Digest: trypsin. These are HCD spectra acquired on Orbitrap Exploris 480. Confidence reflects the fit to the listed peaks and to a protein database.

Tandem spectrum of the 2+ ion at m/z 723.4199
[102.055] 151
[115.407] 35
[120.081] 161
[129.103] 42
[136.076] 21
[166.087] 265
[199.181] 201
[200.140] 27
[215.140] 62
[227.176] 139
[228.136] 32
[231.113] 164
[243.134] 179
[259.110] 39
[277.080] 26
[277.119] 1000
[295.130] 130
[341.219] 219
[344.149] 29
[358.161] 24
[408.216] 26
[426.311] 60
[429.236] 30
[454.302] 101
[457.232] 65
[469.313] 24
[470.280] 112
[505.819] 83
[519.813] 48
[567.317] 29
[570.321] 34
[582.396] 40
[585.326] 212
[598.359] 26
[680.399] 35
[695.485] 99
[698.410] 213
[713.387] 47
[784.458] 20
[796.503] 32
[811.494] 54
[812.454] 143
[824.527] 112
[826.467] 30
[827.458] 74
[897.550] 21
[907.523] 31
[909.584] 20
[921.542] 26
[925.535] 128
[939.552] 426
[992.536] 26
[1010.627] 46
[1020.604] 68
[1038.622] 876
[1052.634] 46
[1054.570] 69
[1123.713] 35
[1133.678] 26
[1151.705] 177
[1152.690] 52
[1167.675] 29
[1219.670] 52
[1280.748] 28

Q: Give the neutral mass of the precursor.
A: The m/z less the proton mass (1.00728), all multiplied by 2, is 1444.825 Da.

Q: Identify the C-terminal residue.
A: Residue: phenylalanine (F).

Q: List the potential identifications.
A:
* ILNIKLEDVIEF (99%)

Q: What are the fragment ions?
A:
102.055	immonium E
120.081	immonium F
166.087	y1
199.181	a2
200.140	int(LN-CO)
215.140	int(LE-CO)
227.176	b2
228.136	int(LN)
243.134	int(LE)
277.119	y2-H2O
295.130	y2
341.219	b3
344.149	int(EDV)
358.161	int(LED)
408.216	y3
426.311	a4
454.302	b4
457.232	int(LEDV)
469.313	int(LNIK)
470.280	b8^2
519.813	b9^2
582.396	b5
695.485	b6
824.527	b7
921.542	b8-H2O
939.552	b8
992.536	y8
1010.627	a9
1020.604	b9-H2O
1038.622	b9
1123.713	a10
1151.705	b10
1219.670	y10
1280.748	b11

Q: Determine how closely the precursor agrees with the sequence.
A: Theoretical m/z = 723.4161, thus error = +5.2 ppm.

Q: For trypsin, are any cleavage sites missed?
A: Missed after K5; count 1.

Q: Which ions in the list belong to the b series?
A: b2, b3, b4, b5, b6, b7, b8, b9, b10 and b11.

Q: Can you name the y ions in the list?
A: y1, y2, y3, y8 and y10.